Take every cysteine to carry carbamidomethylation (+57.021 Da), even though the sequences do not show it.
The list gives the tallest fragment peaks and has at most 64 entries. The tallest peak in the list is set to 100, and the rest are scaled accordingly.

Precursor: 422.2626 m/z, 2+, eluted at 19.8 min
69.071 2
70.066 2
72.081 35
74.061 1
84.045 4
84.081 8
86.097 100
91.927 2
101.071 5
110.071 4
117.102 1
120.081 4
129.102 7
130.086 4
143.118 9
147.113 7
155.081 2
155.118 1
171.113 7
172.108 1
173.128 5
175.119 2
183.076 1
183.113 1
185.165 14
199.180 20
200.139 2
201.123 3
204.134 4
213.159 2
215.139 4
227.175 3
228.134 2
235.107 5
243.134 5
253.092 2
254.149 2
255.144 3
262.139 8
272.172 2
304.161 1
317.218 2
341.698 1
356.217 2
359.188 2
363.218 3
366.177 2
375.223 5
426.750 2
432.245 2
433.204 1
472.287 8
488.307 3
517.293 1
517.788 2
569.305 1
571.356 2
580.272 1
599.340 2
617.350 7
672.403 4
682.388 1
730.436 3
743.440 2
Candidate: ILEIIDK, probability 40% / LLEIIDK, probability 40% / ILELVEK, probability 15%
Precursor neutral mass: 842.511 Da
Annotated peaks (best match): Imm-E-H2O at 84.05 | Imm-K-NH3 at 84.08 | Imm-L/I at 86.10 | y1-H2O at 129.10 | y1-NH3 at 130.09 | y1 at 147.11 | a2 at 199.18 | int(LE-CO) at 215.14 | b2 at 227.18 | int(LE) at 243.13 | y2 at 262.14 | b3 at 356.22 | y3 at 375.22 | y4 at 488.31 | y5-H2O at 599.34 | y5 at 617.35 | y6 at 730.44
Probably co-isolated: VATVSLPR, charge 2, m/z 421.76; its peaks: b2 at 171.11 | y1 at 175.12 | y2 at 272.17 | y4 at 472.29 | y5 at 571.36 | y6 at 672.40 | y7 at 743.44

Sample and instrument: Cells separated from substrate by centrifugation, bead-beating lysis, SDS-PAGE with each lane cut into 16 slices, in-gel trypsin digestion, C18 desalting; nanoLC-MS/MS on Q Exactive, 90 min gradient, data-dependent top-10, label-free quantification. Recorded for this sample: organism: SEM1b microbial consortium (Ruminiclostridium thermocellum, Coprothermobacter proteolyticus, Methanothermobacter thermautotrophicus and others); material: cells from culture; medium: spruce cellulose medium; time: 13 h. The protein sample was treated with trypsin for digestion. MS instrument: Q Exactive | fragmentation: HCD.